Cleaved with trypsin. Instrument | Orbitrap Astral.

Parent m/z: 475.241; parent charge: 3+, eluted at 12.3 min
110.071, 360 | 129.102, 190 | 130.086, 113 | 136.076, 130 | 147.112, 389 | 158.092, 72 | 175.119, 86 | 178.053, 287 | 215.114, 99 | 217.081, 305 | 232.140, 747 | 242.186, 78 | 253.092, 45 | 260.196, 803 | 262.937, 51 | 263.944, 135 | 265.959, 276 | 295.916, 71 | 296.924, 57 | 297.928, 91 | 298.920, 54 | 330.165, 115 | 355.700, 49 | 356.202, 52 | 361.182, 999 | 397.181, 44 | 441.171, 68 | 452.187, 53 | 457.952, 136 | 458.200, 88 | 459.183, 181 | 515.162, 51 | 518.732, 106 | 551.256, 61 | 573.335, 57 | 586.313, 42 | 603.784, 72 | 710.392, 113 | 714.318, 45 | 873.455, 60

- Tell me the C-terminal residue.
  Lysine, i.e. K.

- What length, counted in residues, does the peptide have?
  Number of residues: 13.

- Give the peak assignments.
  m/z 147.112: y1 +K
m/z 573.335: y6
m/z 710.392: y7 +H
m/z 355.700: y7++
m/z 873.455: y8 +Y
m/z 586.313: y11++ +AQV
m/z 253.092: b2 +HD
m/z 452.187: b4 +AQ
m/z 551.256: b5 +V
m/z 714.318: b6 +Y
m/z 518.732: b9++ +HGQ
m/z 603.784: b11++ +LG
m/z 129.102: y1-H2O
m/z 130.086: y1-NH3
m/z 110.071: immonium H
m/z 136.076: immonium Y

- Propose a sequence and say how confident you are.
  HDAQVYHGQLGAK (confidence 99%)

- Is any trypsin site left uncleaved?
  No, none.

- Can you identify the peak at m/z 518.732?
  Peak m/z 518.732 -> b9++: the first 9 residues (HDAQVYHGQ), charge 2+.

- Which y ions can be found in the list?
  y1, y6, y7, y8 and y11.

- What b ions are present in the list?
  b2, b4, b5, b6, b9 and b11.